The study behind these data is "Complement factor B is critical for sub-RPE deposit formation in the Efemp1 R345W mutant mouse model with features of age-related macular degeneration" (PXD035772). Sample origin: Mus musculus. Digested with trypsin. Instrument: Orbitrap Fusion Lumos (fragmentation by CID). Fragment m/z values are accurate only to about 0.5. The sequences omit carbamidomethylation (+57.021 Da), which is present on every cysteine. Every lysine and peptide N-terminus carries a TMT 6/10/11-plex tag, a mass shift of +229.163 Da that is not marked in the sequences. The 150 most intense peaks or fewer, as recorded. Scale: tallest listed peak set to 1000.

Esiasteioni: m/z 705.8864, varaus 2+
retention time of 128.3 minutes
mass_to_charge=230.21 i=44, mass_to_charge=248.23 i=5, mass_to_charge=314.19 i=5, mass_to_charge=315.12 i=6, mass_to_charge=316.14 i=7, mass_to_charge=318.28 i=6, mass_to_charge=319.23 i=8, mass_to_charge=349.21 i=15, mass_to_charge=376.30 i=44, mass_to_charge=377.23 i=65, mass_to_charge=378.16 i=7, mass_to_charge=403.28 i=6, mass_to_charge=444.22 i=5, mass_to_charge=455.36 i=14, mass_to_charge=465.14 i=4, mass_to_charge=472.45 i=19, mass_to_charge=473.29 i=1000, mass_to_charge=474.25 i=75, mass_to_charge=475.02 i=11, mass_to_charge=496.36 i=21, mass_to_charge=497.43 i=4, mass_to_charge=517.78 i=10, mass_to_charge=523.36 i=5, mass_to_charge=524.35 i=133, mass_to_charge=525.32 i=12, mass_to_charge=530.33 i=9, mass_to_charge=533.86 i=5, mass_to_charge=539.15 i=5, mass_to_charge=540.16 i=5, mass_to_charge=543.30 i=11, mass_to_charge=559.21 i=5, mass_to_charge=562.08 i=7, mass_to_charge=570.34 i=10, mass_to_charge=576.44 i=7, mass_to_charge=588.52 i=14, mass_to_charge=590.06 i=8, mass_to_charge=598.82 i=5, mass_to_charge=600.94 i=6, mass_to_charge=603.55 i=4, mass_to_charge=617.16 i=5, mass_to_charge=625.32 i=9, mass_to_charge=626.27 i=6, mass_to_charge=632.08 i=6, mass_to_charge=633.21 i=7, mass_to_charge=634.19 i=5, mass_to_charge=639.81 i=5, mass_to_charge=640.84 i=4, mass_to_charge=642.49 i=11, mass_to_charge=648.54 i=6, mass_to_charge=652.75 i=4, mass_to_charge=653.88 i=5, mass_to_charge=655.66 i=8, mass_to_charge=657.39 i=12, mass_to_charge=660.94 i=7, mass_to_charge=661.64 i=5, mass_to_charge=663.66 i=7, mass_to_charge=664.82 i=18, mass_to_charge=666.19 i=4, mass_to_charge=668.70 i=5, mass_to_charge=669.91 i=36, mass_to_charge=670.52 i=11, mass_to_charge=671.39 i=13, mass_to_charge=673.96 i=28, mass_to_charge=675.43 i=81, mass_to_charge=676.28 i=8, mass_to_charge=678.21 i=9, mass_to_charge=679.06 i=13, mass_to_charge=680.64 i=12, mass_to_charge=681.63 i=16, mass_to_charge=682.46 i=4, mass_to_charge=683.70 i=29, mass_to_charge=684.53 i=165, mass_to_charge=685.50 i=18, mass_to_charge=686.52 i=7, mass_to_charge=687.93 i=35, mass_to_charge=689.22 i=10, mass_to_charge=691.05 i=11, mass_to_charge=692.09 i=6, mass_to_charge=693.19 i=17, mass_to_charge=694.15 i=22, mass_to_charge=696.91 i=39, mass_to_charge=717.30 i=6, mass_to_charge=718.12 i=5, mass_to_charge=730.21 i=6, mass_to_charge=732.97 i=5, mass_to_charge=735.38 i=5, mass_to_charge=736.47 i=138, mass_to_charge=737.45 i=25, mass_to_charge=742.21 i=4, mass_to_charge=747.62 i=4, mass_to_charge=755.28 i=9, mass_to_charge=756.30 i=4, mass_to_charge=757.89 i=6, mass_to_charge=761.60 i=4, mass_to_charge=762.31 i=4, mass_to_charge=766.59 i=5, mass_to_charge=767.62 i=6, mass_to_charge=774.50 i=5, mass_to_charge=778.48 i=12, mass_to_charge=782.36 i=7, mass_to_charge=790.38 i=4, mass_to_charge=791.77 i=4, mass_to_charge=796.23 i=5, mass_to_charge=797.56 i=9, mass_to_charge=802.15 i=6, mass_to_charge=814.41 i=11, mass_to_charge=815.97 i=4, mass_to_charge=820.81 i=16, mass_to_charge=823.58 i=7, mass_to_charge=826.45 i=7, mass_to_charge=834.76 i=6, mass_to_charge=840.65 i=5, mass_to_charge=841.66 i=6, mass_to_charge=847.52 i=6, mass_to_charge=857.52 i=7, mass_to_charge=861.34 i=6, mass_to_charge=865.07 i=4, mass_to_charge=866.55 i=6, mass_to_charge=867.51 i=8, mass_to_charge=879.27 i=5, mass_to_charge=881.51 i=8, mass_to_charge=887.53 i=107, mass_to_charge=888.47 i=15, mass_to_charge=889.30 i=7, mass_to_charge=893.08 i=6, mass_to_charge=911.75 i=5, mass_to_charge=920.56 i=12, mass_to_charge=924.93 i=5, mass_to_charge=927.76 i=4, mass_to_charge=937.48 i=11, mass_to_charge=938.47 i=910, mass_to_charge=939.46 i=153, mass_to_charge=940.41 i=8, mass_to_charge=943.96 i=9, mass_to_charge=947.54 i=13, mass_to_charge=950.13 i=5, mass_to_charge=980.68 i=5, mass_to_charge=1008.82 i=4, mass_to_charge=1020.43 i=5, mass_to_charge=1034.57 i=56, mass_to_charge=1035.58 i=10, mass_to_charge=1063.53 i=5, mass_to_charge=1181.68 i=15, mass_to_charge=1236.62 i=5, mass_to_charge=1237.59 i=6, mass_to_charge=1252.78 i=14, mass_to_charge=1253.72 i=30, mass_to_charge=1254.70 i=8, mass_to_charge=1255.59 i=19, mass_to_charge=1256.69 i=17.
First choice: FFPDSDPK
Chance of being right: 99%
Bond coverage: 5 of 7
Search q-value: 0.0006
Protein's organism: Mus musculus
Precursor neutral mass: 1409.758 Da
Ion assignments: 376.30 = y1 | 377.23 = b1 | 378.16 = b1 M+1 | 473.29 = y2 | 474.25 = y2 M+1 | 496.36 = a2 | 524.35 = b2 | 525.32 = b2 M+1 | 675.43 = y4 | 676.28 = y4 M+1 | 696.91 = precursor-H2O^2 | 736.47 = b4 | 737.45 = b4 M+1 | 887.53 = y6 | 888.47 = y6 M+1 | 938.47 = b6 | 939.46 = b6 M+1 | 1034.57 = y7